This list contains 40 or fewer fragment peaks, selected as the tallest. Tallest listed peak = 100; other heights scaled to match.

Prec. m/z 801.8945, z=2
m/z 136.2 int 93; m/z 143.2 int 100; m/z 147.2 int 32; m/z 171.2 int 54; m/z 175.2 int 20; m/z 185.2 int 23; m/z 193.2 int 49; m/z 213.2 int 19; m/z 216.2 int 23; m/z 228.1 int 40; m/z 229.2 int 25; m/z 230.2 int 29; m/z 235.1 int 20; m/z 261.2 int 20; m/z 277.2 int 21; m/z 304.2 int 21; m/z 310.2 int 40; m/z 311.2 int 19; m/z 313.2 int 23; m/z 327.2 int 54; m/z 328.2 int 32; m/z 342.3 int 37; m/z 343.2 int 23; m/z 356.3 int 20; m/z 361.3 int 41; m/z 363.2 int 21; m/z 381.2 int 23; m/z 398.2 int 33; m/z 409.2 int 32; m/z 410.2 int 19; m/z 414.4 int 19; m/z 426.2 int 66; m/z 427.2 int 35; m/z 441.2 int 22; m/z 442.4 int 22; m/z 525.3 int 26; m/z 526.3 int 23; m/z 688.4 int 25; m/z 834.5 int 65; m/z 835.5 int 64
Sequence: AVGYTNYPDNVVYK (fair)
Measured neutral mass: 1601.774 Da
Fragment assignments:
mz,ion
136.2,immonium Y
143.2,a2
147.2,y1
171.2,b2
228.1,b3
310.2,y2
363.2,a4
409.2,y3
688.4,y11++
834.5,y7

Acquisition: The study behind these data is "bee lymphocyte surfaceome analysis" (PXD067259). This sample is of Apis mellifera origin. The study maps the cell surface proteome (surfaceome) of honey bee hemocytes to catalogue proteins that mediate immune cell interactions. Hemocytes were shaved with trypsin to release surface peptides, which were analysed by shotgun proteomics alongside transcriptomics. Experimental condition: material: hemocytes; extract: cell-surface tryptic shaving peptides. Digestion enzyme: trypsin. Fragmentation by HCD; spectra measured on Orbitrap Exploris 240. MS2 resolution: low (0.5 m/z tolerance).